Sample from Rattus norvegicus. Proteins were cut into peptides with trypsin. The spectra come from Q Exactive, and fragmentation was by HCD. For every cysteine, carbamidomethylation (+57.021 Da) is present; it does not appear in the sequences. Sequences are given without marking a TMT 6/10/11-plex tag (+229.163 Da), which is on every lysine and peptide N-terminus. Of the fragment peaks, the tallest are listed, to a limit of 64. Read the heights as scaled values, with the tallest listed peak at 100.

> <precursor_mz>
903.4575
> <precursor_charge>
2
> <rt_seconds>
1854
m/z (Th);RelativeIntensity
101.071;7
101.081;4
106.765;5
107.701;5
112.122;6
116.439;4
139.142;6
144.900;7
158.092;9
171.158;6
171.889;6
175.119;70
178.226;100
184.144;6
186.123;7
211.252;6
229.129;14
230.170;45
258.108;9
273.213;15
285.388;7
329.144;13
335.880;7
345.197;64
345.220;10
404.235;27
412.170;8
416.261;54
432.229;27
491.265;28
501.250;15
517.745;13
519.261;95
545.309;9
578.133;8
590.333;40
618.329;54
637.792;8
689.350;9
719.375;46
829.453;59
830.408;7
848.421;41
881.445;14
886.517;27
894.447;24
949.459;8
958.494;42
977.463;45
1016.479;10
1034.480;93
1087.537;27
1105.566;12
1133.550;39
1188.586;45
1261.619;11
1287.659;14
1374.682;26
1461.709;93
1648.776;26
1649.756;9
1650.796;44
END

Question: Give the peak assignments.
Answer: 519.261 -> b3+ | 1034.480 -> b8+ | 175.119 -> y1+ | 345.197 -> b1+ | 829.453 -> y8+ | 618.329 -> b4+ | 416.261 -> y4+ | 719.375 -> b5+ | 1188.586 -> y11+ | 977.463 -> b7+ | 230.170 -> cleaved tag | 958.494 -> y9+ | 848.421 -> b6+ | 590.333 -> a4+ | 1133.550 -> b9+ | 491.265 -> a3+ | 432.229 -> b2+ | 1087.537 -> y10+ | 404.235 -> a2+ | 1374.682 -> y13+ | 894.447 -> p-H2O++ | 501.250 -> b3-H2O+ | 229.129 -> y2-NH3+ | 1287.659 -> y12+ | 329.144 -> internal-QEA | 1261.619 -> b10+ | 1016.479 -> b8-H2O+ | 345.220 -> y3+ | 258.108 -> internal-QE | 158.092 -> y1-NH3+ | 545.309 -> y5+ | 830.408 -> b6-H2O+ | 101.071 -> imm Q

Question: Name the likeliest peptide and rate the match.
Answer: {"DSSVTEEGVQEAVAR": 0.99}

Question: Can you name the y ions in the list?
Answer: y1, y3, y4, y5, y8, y9, y10, y11, y12 and y13.

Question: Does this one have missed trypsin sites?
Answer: Missed sites: 0.